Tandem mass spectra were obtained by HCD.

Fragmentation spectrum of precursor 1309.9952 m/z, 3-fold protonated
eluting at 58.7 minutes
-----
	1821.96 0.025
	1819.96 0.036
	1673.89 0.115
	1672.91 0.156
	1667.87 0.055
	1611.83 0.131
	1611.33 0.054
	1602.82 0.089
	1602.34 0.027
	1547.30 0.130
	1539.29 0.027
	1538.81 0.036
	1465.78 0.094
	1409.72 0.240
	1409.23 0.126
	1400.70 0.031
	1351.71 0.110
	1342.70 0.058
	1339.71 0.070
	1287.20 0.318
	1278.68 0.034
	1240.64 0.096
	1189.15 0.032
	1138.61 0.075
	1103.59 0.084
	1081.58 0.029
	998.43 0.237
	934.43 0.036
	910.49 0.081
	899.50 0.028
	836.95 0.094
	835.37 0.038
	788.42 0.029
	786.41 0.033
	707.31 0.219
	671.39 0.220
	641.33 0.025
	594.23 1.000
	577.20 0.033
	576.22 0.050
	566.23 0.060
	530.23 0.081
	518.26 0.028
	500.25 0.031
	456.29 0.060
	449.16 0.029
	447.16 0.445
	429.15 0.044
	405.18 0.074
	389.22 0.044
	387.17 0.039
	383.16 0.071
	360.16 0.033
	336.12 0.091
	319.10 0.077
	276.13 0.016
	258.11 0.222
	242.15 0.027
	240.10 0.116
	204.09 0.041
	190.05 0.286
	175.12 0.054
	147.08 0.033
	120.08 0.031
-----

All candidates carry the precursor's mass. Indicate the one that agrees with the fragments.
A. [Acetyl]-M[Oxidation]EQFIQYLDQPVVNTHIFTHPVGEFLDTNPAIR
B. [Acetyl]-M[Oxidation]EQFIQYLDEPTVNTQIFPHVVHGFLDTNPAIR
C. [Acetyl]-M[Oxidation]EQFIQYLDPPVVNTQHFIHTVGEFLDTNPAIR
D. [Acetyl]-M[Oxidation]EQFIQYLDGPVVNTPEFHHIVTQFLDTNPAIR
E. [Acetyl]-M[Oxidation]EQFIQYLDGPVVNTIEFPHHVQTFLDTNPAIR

B ([Acetyl]-M[Oxidation]EQFIQYLDEPTVNTQIFPHVVHGFLDTNPAIR).

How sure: 0.99
Explained peaks:
* 120.08 = imm F
* 175.12 = y1
* 190.05 = b1
* 240.10 = int EQ-H2O
* 242.15 = int IQ
* 258.11 = int EQ
* 276.13 = int QF
* 319.10 = b2
* 383.16 = b3-CH4SO
* 387.17 = int EQF-H2O
* 389.22 = int QFI
* 405.18 = int EQF
* 429.15 = b3-H2O
* 447.16 = b3
* 456.29 = y4
* 518.26 = int EQFI
* 530.23 = b4-CH4SO
* 566.23 = a4
* 576.22 = b4-H2O
* 577.20 = b4-NH3
* 594.23 = b4
* 641.33 = int PTVNTQ
* 671.39 = y6
* 707.31 = b5
* 786.41 = y7
* 788.42 = y14++
* 835.37 = b6
* 836.95 = y15++
* 899.50 = y8
* 910.49 = y16++
* 934.43 = b7-CH4SO
* 998.43 = b7
* 1081.58 = y19++
* 1103.59 = y10
* 1138.61 = y20++
* 1240.64 = y11
* 1278.68 = y23-NH3++
* 1287.20 = y23++
* 1339.71 = y12
* 1342.70 = y24-H2O++
* 1351.71 = y24++
* 1400.70 = y25-NH3++
* 1409.23 = y25++
* 1409.72 = y25++ 13C
* 1465.78 = y26++
* 1547.30 = y27++
* 1602.82 = y28-NH3++
* 1611.33 = y28++
* 1611.83 = y28++ 13C
* 1667.87 = y29++
* 1672.91 = y15
* 1819.96 = y16